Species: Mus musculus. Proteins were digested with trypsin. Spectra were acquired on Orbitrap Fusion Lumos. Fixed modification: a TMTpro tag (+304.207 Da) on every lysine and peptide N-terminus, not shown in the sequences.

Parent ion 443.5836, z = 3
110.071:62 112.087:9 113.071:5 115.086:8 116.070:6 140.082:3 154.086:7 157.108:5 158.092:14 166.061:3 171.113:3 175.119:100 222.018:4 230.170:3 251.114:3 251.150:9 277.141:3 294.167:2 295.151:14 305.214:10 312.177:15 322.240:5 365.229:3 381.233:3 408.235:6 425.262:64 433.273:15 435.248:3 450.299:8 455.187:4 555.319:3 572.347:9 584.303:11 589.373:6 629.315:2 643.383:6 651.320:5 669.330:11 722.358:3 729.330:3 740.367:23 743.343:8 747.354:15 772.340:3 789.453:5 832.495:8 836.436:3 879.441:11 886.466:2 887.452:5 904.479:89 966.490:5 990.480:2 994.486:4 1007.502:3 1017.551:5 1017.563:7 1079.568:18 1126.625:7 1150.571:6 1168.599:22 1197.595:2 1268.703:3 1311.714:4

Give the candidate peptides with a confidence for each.
QRAEDIHR - 99%

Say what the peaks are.
175.119	y1+
312.177	y2+
425.262	y3+
669.330	y5+
740.367	y6+
433.273	b1+
589.373	b2+
789.453	b4+
904.479	b5+
1017.563	b6+
157.108	y1-H2O+
158.092	y1-NH3+
294.167	y2-H2O+
295.151	y2-NH3+
408.235	y3-NH3+
651.320	y5-H2O+
722.358	y6-H2O+
879.441	y7-NH3+
572.347	b2-NH3+
643.383	b3-NH3+
886.466	b5-H2O+
887.452	b5-NH3+
251.150	internal IH
110.071	imm. H
112.087	imm. R-NH3
305.214	cleaved tag

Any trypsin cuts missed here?
1 missed: after R2.